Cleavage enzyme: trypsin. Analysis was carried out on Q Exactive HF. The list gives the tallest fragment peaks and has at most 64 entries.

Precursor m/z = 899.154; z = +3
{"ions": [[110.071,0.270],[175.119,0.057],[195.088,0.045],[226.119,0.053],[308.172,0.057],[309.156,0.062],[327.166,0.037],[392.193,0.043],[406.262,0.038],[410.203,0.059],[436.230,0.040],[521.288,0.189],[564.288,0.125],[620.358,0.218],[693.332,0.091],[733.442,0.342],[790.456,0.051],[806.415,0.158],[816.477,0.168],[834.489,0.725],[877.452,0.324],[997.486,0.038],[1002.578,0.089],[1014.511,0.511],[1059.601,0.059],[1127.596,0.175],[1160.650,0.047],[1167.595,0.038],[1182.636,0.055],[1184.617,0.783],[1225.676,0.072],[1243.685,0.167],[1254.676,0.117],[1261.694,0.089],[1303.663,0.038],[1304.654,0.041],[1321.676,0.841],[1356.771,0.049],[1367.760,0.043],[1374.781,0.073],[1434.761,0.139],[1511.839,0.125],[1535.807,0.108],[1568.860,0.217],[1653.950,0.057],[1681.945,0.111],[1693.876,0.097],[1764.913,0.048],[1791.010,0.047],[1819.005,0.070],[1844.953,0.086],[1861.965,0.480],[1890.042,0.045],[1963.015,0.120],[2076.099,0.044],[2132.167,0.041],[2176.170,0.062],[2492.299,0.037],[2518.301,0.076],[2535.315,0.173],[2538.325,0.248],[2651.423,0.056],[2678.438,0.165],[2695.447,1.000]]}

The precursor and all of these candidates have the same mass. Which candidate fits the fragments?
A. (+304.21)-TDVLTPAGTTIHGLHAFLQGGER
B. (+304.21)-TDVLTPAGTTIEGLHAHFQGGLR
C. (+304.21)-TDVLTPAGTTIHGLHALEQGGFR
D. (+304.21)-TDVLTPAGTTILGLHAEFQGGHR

C, namely (+304.21)-TDVLTPAGTTIHGLHALEQGGFR. Matched b and y fragment ions: 29 for A, 19 for B, 33 for C and 19 for D.

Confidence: confident, 99%
Ions assigned: imm H 110.071; y1 175.119; HG internal 195.088; PAG internal 226.119; IHG internal 308.172; TPAG internal 327.166; b1 406.262; y4 436.230; b2 521.288; y5 564.288; b3 620.358; y6 693.332; b4 733.442; y7 806.415; b5-H2O 816.477; b5 834.489; y8 877.452; y9-NH3 997.486; b7 1002.578; y9 1014.511; b8 1059.601; y10 1127.596; b9 1160.650; y11-NH3 1167.595; y11 1184.617; b10-H2O 1243.685; b10 1261.694; y12-H2O 1303.663; y12-NH3 1304.654; y12 1321.676; b11-H2O 1356.771; b11 1374.781; y13 1434.761; b12 1511.839; y14 1535.807; b13 1568.860; a14 1653.950; b14 1681.945; y16 1693.876; y17 1764.913; a15 1791.010; b15 1819.005; y18-NH3 1844.953; y18 1861.965; b16 1890.042; y19 1963.015; y20 2076.099; b18 2132.167; precursor 2695.447